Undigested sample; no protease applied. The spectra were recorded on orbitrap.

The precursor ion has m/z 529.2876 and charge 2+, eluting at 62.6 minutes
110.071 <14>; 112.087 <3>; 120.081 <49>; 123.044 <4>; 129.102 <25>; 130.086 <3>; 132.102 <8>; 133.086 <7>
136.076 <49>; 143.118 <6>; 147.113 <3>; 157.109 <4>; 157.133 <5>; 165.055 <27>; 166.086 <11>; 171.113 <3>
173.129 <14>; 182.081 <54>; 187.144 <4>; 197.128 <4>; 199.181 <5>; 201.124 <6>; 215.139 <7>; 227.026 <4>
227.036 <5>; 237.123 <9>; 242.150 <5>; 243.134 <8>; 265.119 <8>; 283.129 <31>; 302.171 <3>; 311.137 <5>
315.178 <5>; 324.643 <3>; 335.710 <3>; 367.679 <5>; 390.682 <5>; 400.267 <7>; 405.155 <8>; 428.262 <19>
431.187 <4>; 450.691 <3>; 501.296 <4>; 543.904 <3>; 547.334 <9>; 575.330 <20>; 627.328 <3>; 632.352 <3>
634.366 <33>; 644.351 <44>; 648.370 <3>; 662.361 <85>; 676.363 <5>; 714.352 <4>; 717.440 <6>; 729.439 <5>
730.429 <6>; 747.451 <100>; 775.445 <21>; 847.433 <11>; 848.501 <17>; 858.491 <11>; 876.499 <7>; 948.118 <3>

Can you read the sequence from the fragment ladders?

A precursor at m/z 529.2876 with charge 2+ means a neutral mass of 1056.561 Da.

For the b series, read from the N-terminus and start from a proton (1.007):
b? 315.178: +314.171 = a gap consistent with K + W
b? 428.262: +113.084 = L/I
b? 575.330: +147.068 = F
b? 662.361: +87.031 = S
b? 775.445: +113.084 = L/I
b? 876.499: +101.054 = T
From the final b ion to the whole peptide (MH+ minus water): 163.06 = Y

The steps fix [314.171 Da]LFSLTY, where a mass stands for residues that they leave open. Each L may be isoleucine.

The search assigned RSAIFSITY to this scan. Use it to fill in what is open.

The gap of 314.171 is RSA, calculated 314.170.
Calculated mass 1056.560 Da; observed 1056.561 Da.

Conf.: 0.99
Peaks accounted for:
- 182.081: y1
- 283.129: y2
- 315.178: b3
- 428.262: b4
- 575.330: b5
- 662.361: b6
- 775.445: b7
- 876.499: b8
- 265.119: y2-H2O
- 644.351: b6-H2O
- 858.491: b8-H2O
- 400.267: a4
- 547.334: a5
- 634.366: a6
- 747.451: a7
- 848.501: a8
- 173.129: int. SI-CO
- 187.144: int. IT-CO
- 197.128: int. IT-H2O
- 201.124: int. SI
- 215.139: int. IT
- 302.171: int. SIT
- 112.087: imm. R-NH3
- 120.081: imm. F
- 136.076: imm. Y